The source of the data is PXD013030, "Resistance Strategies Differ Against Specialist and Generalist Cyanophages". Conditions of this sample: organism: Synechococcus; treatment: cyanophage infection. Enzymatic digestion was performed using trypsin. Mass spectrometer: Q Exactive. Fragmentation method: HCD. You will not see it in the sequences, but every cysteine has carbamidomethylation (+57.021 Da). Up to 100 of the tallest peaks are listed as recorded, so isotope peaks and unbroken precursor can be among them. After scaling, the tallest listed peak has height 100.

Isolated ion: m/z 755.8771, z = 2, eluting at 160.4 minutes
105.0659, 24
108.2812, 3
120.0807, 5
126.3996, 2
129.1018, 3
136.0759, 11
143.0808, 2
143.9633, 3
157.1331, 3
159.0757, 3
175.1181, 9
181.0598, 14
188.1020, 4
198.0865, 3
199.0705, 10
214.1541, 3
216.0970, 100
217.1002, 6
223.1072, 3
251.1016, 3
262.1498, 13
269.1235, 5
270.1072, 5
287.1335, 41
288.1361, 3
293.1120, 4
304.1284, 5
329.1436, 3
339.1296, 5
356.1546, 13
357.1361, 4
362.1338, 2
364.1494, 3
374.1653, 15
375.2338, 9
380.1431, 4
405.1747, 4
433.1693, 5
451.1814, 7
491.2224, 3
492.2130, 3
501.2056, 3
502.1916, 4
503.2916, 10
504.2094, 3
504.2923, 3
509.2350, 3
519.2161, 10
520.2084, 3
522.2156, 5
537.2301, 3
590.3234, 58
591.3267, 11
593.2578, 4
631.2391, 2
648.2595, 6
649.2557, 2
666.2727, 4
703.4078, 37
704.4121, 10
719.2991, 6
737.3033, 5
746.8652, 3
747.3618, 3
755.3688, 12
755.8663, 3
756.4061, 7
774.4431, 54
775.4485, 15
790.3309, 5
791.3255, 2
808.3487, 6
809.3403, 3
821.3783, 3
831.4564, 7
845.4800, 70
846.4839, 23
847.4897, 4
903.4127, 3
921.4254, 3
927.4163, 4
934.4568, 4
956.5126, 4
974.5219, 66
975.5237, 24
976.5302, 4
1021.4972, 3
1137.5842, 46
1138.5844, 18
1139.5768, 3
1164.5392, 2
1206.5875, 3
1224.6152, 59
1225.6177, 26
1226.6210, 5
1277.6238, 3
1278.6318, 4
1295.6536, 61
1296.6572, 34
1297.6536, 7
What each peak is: 175.1181: y1, 262.1498: y2, 375.2338: y3, 503.2916: y4, 590.3234: y5, 703.4078: y6, 774.4431: y7, 845.4800: y8, 974.5219: y9, 1137.5842: y10, 1224.6152: y11, 1295.6536: y12, 216.0970: b2, 287.1335: b3, 374.1653: b4, 537.2301: b5, 666.2727: b6, 737.3033: b7, 808.3487: b8, 921.4254: b9, 956.5126: y9-H2O, 1278.6318: y12-NH3, 198.0865: b2-H2O, 199.0705: b2-NH3, 269.1235: b3-H2O, 270.1072: b3-NH3, 356.1546: b4-H2O, 357.1361: b4-NH3, 519.2161: b5-H2O, 648.2595: b6-H2O, 719.2991: b7-H2O, 790.3309: b8-H2O, 903.4127: b9-H2O, 188.1020: a2, 509.2350: a5, 746.8652: precursor-H2O^2, 143.0808: internal-AA, 159.0757: internal-AS, 223.1072: internal-SY-CO, 251.1016: internal-SY, 293.1120: internal-YE, 362.1338: internal-SYE-H2O, 364.1494: internal-YEA, 380.1431: internal-SYE, 451.1814: internal-ASYE, 136.0759: imm(Y), 217.1002: b2 isotope, 288.1361: b3 isotope, 504.2923: y4 isotope, 591.3267: y5 isotope, 704.4121: y6 isotope, 747.3618: precursor-H2O^2 isotope, 775.4485: y7 isotope, 846.4839: y8 isotope, 847.4897: y8 2nd isotope, 975.5237: y9 isotope, 976.5302: y9 2nd isotope, 1138.5844: y10 isotope, 1225.6177: y11 isotope, 1226.6210: y11 2nd isotope, 1296.6572: y12 isotope, 1297.6536: y12 2nd isotope
Interpretation: SQASYEAAISQLSR, probability 99%
Modified residues: none | Mass error: -1.8 ppm | Bonds covered: 12 of 13 | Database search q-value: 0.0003